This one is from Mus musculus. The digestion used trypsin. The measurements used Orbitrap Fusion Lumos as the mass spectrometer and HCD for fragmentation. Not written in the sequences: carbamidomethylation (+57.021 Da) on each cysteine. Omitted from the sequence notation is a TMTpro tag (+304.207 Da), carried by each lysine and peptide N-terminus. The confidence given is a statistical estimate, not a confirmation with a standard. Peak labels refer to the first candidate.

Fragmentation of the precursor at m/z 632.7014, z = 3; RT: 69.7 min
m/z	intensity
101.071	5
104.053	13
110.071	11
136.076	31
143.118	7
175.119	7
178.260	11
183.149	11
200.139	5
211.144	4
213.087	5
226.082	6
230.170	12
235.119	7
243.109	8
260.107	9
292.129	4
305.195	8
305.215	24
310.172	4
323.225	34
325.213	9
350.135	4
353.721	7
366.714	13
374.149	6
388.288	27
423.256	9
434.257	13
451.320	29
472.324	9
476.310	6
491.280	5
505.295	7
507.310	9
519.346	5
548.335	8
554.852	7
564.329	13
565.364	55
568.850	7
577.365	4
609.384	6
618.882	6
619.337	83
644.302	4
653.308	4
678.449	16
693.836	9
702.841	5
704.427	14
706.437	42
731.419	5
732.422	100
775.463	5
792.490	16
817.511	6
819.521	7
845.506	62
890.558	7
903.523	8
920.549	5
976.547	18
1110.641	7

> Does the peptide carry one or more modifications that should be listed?
No, none.

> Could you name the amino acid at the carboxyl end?
K, lysine.

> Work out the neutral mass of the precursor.
Neutral mass: 1895.082 Da; formula: (m/z − 1.00728) × 3.

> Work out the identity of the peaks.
[(101.071, "imm. Q"), (104.053, "imm. M"), (243.109, "QN internal"), (260.107, "MQ internal"), (305.215, "cleaved tag"), (374.149, "MQN internal"), (434.257, "b1"), (451.320, "y1"), (505.295, "b2"), (548.335, "y2-NH3"), (565.364, "y2"), (619.337, "b3"), (678.449, "y3"), (704.427, "a4"), (732.422, "b4"), (775.463, "y4-NH3"), (792.490, "y4"), (817.511, "a5"), (845.506, "b5"), (903.523, "y5-NH3"), (920.549, "y5"), (976.547, "b6")]

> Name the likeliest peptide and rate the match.
EANLLMQNLNK (0.99)

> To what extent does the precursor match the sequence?
Compared with the calculated m/z (632.7005), the error amounts to +1.5 ppm.

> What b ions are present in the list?
b1, b2, b3, b4, b5 and b6.

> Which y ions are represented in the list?
y1, y2, y3, y4 and y5.

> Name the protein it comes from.
Beta-taxilin (Txlnb, Q8VBT1), residues 147 to 157 (shared; other genes: 1).